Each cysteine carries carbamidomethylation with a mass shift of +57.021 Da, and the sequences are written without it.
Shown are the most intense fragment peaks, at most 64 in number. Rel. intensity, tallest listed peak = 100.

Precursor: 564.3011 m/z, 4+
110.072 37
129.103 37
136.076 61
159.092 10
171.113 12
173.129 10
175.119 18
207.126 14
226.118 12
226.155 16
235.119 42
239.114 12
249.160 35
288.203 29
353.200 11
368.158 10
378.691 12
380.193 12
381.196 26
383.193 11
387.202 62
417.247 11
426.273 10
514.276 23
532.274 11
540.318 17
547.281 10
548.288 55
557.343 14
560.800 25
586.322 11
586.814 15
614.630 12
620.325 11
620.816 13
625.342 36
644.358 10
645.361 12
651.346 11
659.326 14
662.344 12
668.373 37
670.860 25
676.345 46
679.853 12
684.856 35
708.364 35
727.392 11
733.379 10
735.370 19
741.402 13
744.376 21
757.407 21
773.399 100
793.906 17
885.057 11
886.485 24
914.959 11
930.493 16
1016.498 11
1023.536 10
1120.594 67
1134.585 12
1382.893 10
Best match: KPTVNQVETHPHLPQMELR 99%
Mods: none | Precursor mass error: +2.9 ppm | Share of listed intensity explained: 62% | Backbone bonds with an ion: 16 of 18 | Organism: Saccharomyces cerevisiae | Order not shown by the fragments: T3-V4, T9-H10
Peak assignments: 110.072 imm H, 175.119 y1, 207.126 int. HP-CO, 226.118 int. PQ, 226.155 b2, 235.119 int. HP, 239.114 int. TH, 288.203 y2, 368.158 int. ETH, 378.691 y6-NH3(2+), 387.202 y6(2+), 417.247 y3, 426.273 b4, 532.274 y18(4+), 540.318 b5, 548.288 y4, 560.800 y9(2+), 620.325 y10-H2O(2+), 620.816 y10-NH3(2+), 651.346 b6-NH3, 659.326 y5-NH3, 668.373 b6, 676.345 y5, 679.853 y11(2+), 684.856 b12(2+), 735.370 y12-H2O(2+), 741.402 b13(2+), 744.376 y12(2+), 773.399 y6, 793.906 y13(2+), 886.485 y7, 914.959 y15(2+), 1023.536 y8, 1120.594 y9, 1134.585 b10

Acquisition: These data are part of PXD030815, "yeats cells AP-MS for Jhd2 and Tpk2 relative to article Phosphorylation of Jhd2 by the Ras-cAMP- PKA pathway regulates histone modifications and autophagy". Sample from Saccharomyces cerevisiae. Conditions of this sample: material: affinity-purified protein complexes from cell lysate; medium: YPD rich medium; time: grown to OD600 1.0; extract: anti-FLAG or IgG bead affinity purification, on-bead trypsin digest. For digestion, trypsin was used. Run on Q Exactive HF, fragmented with HCD.